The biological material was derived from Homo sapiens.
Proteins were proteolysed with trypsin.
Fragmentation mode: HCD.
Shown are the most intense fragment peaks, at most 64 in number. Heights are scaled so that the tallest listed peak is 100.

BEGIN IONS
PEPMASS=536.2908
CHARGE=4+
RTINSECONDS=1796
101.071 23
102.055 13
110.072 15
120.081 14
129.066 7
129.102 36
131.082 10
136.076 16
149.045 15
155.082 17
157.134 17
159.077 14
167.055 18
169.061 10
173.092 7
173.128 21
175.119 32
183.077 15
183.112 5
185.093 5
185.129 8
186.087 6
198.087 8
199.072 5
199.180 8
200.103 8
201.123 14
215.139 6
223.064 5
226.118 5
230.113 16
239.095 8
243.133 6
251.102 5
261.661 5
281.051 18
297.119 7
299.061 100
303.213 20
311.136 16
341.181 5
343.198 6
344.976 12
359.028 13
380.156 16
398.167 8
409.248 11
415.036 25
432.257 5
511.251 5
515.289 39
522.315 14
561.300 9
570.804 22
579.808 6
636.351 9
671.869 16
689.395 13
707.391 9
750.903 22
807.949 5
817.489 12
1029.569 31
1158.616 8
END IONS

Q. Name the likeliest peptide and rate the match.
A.
- EAQSLISAAIEPDKKEEKR [99%]

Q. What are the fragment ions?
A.
y8++: 515.289
y1+: 175.119
y8+: 1029.569
immonium Q: 101.071
y13++: 750.903
y9-H2O++: 570.804
y2+: 303.213
internal SAA: 230.113
y11++: 671.869
b3-H2O+: 311.136
b2-H2O+: 183.077
y5+: 689.395
a1+: 102.055
y6+: 817.489
y6++: 409.248
y4+: 561.300
y12++: 707.391
y10++: 636.351
b4-H2O+: 398.167
y9+: 1158.616
a2+: 173.092
y9++: 579.808
internal ISAA: 343.198
b5-H2O+: 511.251
internal PDK: 341.181
y3+: 432.257

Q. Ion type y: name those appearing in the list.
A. y1, y2, y3, y4, y5, y6, y8, y9, y10, y11, y12 and y13.

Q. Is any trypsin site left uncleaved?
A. 3, on the C-terminal side of K14, K15 and K18.

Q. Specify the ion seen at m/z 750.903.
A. The peak at m/z 750.903 belongs to y13++, i.e. the last 13 residues (SAAIEPDKKEEKR), charge 2+.

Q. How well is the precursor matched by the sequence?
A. Referenced to the computed m/z of 536.2905, the error is +0.6 ppm.